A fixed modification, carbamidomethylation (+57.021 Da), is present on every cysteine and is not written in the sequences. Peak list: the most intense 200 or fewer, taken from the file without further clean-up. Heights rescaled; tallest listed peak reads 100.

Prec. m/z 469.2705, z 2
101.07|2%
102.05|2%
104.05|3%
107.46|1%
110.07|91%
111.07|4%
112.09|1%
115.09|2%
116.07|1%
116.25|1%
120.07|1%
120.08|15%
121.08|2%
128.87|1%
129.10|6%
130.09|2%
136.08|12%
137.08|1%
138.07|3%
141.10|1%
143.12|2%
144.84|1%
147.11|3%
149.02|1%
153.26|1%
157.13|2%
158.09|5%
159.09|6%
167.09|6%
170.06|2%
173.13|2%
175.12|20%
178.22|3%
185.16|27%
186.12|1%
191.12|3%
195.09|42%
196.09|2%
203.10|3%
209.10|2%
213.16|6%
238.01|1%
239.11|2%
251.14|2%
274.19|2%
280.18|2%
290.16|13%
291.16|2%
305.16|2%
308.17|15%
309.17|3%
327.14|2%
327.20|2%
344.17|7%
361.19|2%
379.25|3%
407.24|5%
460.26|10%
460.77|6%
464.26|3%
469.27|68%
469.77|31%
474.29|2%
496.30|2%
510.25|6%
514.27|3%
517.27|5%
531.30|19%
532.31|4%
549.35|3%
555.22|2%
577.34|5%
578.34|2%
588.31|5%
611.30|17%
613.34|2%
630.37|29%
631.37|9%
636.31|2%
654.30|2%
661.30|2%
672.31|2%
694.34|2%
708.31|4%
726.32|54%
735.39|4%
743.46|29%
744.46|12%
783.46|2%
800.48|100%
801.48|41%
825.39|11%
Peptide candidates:
* HGLVGLWR	99%
Mods: none
Molecular formula: C44H68N14O9
Error: -3.1 ppm
Matched intensity: 74%
Backbone bonds with an ion: 7 of 7
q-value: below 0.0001
Protein: Solute carrier family 25 member 35 (SLC25A35, Q3KQZ1)
Residues: 160-167
Organism: Homo sapiens
Precursor neutral mass: 936.526 Da
Order taken from the database: none
Peak identities:
immonium H 110.07
immonium H isotope 111.07
immonium R-NH3 112.09
y1-NH3 158.09
immonium W 159.09
a2 167.09
y1 175.12
int LV-CO 185.16
b2 195.09
b2 isotope 196.09
int LV 213.16
a3 280.18
b3-H2O 290.16
b3 308.17
b3 isotope 309.17
int GLVG 327.20
y2-NH3 344.17
a4 379.25
b4 407.24
parent-H2O²⁺ 460.26
parent-H2O²⁺ isotope 460.77
b5 464.26
parent²⁺ 469.27
parent²⁺ isotope 469.77
y3 474.29
y4-NH3 514.27
y4 531.30
y4 isotope 532.31
a6 549.35
b6 577.34
b6 isotope 578.34
y5-NH3 613.34
y5 630.37
y5 isotope 631.37
y6 743.46
y6 isotope 744.46
y7 800.48
y7 isotope 801.48

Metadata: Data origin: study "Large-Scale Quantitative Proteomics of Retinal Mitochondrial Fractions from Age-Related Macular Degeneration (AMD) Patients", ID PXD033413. The material is from Homo sapiens. Recorded for this sample: material: retinal pigment epithelium, organelle-enriched fraction; clinical group: early AMD (Minnesota Grading System stage 2). Cleaved with trypsin. The measurements were made on Orbitrap Fusion Lumos.